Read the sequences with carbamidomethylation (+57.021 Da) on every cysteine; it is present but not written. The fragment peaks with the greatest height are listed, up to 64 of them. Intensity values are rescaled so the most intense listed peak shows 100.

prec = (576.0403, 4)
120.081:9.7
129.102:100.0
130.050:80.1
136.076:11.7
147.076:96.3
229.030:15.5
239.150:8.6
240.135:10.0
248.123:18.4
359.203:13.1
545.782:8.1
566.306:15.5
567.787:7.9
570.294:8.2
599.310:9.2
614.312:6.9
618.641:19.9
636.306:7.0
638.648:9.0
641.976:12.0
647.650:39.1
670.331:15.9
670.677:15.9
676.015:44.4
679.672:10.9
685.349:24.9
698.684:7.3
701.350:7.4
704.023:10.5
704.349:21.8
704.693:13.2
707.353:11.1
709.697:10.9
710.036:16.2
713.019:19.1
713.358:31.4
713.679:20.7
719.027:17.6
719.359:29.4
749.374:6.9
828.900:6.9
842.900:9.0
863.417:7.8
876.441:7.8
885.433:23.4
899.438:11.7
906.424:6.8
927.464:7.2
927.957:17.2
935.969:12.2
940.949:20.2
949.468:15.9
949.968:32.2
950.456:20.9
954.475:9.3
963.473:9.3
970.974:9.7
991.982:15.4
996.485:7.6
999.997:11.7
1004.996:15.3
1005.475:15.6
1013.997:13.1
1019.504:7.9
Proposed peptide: KQEIDNARELQEQRDSLTQ - 0.90
Modifications: none
Chemical formula: C93H157N31O37
Theoretical neutral mass: 2300.1357 Da
Intensity explained: 39%
Cleavages seen: 7 of 18
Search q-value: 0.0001
Protein: Homer protein homolog 1 (HOMER1, Q86YM7)
Protein's organism: Homo sapiens
Precursor neutral mass: 2300.132 Da
Assignments:
147.08: y1
248.12: y2
719.36: y6
614.31: b5
599.31: b10 2+
927.46: b15 2+
618.64: b15 3+
970.97: b16 2+
647.65: b16 3+
685.35: b17 3+
719.03: b18 3+
130.05: y1-NH3
701.35: y6-H2O
949.47: y16-H2O 2+
949.97: y16-NH3 2+
1014.00: y17-H2O 2+
239.15: b2-H2O
240.14: b2-NH3
120.08: b2-H2O 2+

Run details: The sample analysed here came from Homo sapiens. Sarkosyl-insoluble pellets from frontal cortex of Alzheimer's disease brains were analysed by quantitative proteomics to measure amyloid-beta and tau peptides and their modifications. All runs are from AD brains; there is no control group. Digestion enzyme: Lys-N. Spectra from Orbitrap Eclipse, fragmentation method HCD.